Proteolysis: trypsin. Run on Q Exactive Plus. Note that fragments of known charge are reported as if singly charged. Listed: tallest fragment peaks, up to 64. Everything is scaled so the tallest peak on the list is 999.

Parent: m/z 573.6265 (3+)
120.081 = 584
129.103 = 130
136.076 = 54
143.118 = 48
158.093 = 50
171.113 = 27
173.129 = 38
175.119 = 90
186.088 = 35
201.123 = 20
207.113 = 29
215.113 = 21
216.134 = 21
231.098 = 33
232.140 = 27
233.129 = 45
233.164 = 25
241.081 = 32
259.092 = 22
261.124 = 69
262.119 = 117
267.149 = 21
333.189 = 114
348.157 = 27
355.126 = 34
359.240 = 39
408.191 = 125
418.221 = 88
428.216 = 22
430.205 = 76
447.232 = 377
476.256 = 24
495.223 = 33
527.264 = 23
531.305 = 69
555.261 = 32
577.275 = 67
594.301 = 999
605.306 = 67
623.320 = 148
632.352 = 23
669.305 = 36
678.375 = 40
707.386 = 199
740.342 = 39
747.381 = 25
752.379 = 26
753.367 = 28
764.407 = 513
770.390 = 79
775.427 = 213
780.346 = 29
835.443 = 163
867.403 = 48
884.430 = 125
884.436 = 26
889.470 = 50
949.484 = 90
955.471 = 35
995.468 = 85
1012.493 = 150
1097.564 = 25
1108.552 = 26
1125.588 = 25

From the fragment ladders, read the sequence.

Precursor neutral mass is 1717.858 Da (m/z 573.6265, charge state 3+).

y ladder (C-terminus first), start = water + proton (19.018):
y1 175.119: +156.101 = R
y2 232.140: +57.021 = G
y3 333.189: +101.049 = T
y4 447.232: +114.043 = N
y5 594.301: +147.069 = F
y6 707.386: +113.085 = L/I
y7 764.407: +57.021 = G
y8 835.443: +71.036 = A
y9 949.484: +114.041 = N
Gap between the last y ion and the whole peptide (MH+): 769.38 = residues left unassigned

For the b series, read from the N-terminus and start from a proton (1.007):
b2 216.134: +215.127 = possibly K + S (order not shown)
b4 476.256: +260.122 = possibly L/I + M(+15.99), or P + Y (order not shown)
b5 623.320: +147.064 = F
b6 770.390: +147.070 = F
b7 884.430: +114.040 = N
b8 955.471: +71.041 = A
b9 1012.493: +57.022 = G

So far the sequence reads [215.127 Da][260.122 Da]FFNAGLFNTGR, with masses in place of the unread parts. Mass does not tell L from I, so L stands for either.

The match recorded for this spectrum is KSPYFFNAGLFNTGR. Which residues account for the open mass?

215.127: KS, 215.127 by calculation
260.122: PY, 260.116 by calculation
Calculated mass 1717.858 Da; observed 1717.858 Da.

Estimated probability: 99%
Assignments:
594.301 → y5
120.081 → imm. F
764.407 → y7
447.232 → y4
707.386 → y6
835.443 → y8
1012.493 → b9
623.320 → b5
408.191 → internal-PYF
884.430 → b7
262.119 → internal-FN
333.189 → y3
175.119 → y1
949.484 → y9
418.221 → y8++
995.468 → b9-NH3
770.390 → b6
430.205 → y4-NH3
261.124 → internal-PY
577.275 → y5-NH3
605.306 → b5-H2O
136.076 → imm. Y
158.093 → y1-NH3
143.118 → internal-GL-CO
867.403 → b7-NH3
233.129 → internal-PY-CO
740.342 → internal-PYFFNA
669.305 → internal-PYFFN
186.088 → internal-NA
955.471 → b8
495.223 → internal-SPYF
555.261 → internal-PYFF
753.367 → b6-NH3
171.113 → internal-GL
348.157 → internal-SPY
232.140 → y2
752.379 → y13++
1108.552 → b10-NH3
747.381 → y7-NH3
476.256 → b4
215.113 → y2-NH3
216.134 → b2